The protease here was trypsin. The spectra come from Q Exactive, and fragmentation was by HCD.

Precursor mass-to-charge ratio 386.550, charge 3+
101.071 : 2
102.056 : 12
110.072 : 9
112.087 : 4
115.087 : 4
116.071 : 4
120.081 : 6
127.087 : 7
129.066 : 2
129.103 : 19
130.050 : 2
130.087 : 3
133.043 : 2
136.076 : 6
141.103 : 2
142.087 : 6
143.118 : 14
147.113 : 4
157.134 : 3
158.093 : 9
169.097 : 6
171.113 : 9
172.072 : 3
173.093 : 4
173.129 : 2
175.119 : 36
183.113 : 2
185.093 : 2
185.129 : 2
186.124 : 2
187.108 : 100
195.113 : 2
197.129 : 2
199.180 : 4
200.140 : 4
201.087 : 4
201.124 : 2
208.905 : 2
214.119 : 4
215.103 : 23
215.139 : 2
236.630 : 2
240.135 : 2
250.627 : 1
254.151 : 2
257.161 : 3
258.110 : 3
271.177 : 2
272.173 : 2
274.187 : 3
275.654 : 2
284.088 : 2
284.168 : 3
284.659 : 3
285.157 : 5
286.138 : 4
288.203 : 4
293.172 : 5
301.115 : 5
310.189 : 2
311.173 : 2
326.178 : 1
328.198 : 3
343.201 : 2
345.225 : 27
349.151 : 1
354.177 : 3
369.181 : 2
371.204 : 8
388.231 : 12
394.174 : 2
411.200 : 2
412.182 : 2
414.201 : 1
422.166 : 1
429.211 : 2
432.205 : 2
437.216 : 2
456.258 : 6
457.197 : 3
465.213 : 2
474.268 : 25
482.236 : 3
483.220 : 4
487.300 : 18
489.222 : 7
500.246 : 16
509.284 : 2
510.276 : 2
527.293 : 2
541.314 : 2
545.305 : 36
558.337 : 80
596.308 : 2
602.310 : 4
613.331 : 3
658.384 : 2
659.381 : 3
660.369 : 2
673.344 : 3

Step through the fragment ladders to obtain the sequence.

The 3+ precursor at m/z 386.550 corresponds to a neutral mass of 1156.628 Da.

In the y series, reading runs from the C-terminus and begins at water plus a proton (19.018):
y1 175.119: +156.101 = R
y2 288.203: +113.084 = L/I
y3 345.225: +57.022 = G
y4 474.268: +129.043 = E
y5 545.305: +71.037 = A
y6 658.384: +113.079 = L/I
Whole peptide (MH+) minus the last y ion: 499.25 = an unassigned stretch

Take a proton (1.007) as the start and read the b series from the N-terminus:
b2 200.140: +199.133 = possibly A + K (order not shown)
b3 257.161: +57.021 = G
b4 371.204: +114.043 = N
b5 500.246: +129.042 = E
b6 613.331: +113.085 = L/I

That gives [199.133]GNELAEGLR; these steps do not settle the rest. L = Leu or Ile.

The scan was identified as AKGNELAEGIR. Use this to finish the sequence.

AK weighs 199.132, for the gap of 199.133.
Whole peptide: calculated 1156.620 Da, measured 1156.628.

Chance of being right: 0.98
Ion assignments: immonium E at 102.056 | immonium R-NH3 at 112.087 | y1-NH3 at 158.093 | y1 at 175.119 | b2-NH3 at 183.113 | b2 at 200.140 | b3-NH3 at 240.135 | b5++ at 250.627 | b3 at 257.161 | int(AEG) at 258.110 | y2-NH3 at 271.177 | y2 at 288.203 | int(GNE) at 301.115 | y3-NH3 at 328.198 | y3 at 345.225 | b4-NH3 at 354.177 | b4 at 371.204 | int(GNEL) at 414.201 | int(KGNE) at 429.211 | y4-H2O at 456.258 | y4 at 474.268 | b5-H2O at 482.236 | b5-NH3 at 483.220 | b5 at 500.246 | y5-H2O at 527.293 | y5 at 545.305 | b6-NH3 at 596.308 | b6 at 613.331 | y6 at 658.384